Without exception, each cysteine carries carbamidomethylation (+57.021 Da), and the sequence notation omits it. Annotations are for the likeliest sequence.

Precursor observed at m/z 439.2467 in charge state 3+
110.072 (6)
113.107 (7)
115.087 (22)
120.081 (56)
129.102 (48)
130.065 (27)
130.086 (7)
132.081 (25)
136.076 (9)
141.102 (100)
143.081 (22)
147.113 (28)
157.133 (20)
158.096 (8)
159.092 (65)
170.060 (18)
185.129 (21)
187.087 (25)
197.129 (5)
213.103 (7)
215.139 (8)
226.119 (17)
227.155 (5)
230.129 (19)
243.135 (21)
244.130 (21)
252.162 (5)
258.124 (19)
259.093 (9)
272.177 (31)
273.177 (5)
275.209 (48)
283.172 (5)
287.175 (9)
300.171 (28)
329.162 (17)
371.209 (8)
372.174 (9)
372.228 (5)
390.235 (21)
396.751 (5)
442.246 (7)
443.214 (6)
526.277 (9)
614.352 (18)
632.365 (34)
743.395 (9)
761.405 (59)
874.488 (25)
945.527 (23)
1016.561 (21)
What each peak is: 147.113 -> y1+, 275.209 -> y2+, 390.235 -> y3+, 252.162 -> y4++, 632.365 -> y5+, 761.405 -> y6+, 874.488 -> y7+, 945.527 -> y8+, 1016.561 -> y9+, 300.171 -> b2+, 371.209 -> b3+, 442.246 -> b4+, 129.102 -> y1-H2O+, 130.086 -> y1-NH3+, 372.228 -> y3-H2O+, 614.352 -> y5-H2O+, 743.395 -> y6-H2O+, 272.177 -> a2+, 115.087 -> internal AA-CO, 143.081 -> internal AA, 157.133 -> internal AL-CO, 185.129 -> internal AL, 215.139 -> internal LE-CO, 230.129 -> internal WA-CO, 243.135 -> internal LE, 244.130 -> internal DK, 258.124 -> internal WA, 259.093 -> internal EE, 329.162 -> internal WAA, 372.174 -> internal LEE, 443.214 -> internal ALEE, 159.092 -> imm(W)
Putative IDs:
1. LWAALEEIDKK (confidence 99%)
Mods: none
Chemical formula: C61H98N14O18
Monoisotopic mass: 1314.7184 Da
Matched intensity: 67%
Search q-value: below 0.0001
Observed mass: 1314.718 Da

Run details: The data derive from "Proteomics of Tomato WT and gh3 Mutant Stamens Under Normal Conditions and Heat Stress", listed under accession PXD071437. The origin of the sample is Solanum lycopersicum. The sample: strain: Micro-Tom; material: stamens from 10 mm floral buds. Enzyme used for proteolysis: trypsin. Instrument | Q Exactive.